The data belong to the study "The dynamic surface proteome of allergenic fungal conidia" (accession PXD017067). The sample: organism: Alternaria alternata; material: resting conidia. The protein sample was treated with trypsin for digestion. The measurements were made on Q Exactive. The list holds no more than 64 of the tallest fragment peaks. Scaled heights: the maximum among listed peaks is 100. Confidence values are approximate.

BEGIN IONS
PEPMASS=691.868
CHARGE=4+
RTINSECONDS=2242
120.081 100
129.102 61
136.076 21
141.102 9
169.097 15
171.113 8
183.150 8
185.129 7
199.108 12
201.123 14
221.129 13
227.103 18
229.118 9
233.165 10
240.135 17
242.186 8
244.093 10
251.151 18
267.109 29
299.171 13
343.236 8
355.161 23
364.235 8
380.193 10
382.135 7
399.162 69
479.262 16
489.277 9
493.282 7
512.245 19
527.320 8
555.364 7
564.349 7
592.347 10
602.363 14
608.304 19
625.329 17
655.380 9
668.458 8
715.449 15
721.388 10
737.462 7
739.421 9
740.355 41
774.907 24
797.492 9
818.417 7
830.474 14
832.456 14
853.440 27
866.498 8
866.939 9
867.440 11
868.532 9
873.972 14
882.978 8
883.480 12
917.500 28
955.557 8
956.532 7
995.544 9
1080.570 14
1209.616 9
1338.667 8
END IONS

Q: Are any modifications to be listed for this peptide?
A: Nope.

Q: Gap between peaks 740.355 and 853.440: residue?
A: The gap comes to 113.085. The residue that fits is leucine or isoleucine (L/I), residue mass 113.084.

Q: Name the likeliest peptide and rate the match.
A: LGQKKLEASKPEPAADTFLDLLHEN
Reliability: 99%

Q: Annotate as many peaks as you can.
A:
120.081 Imm-F
399.162 y3+
740.355 y6+
267.109 int HE
853.440 y7+
355.161 int PAAD
608.304 y5-NH3+
512.245 y4+
227.103 int PE
251.151 int LH
240.135 int PAA
625.329 y5+
479.262 int DLLH
169.097 int PA
873.972 b17-H2O++
832.456 b16++
201.123 int LD-CO
299.171 b3+
883.480 b17++ isotope
199.108 int PE-CO
380.193 int LHE
244.093 y2-H2O+
229.118 int LD
655.380 b12++
739.421 b14++
868.532 b8+
797.492 b7+
141.102 int PA-CO
882.978 b17++
242.186 int KL
364.235 int LLH
171.113 b2+
955.557 b9+
382.135 y3-NH3+
493.282 b14+++
555.364 b5+

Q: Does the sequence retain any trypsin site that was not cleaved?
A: The count is 2, after K4 and K5.

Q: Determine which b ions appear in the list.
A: b2, b3, b5, b7, b8, b9, b12, b14, b16 and b17.

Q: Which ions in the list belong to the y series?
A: y3, y4, y5, y6 and y7.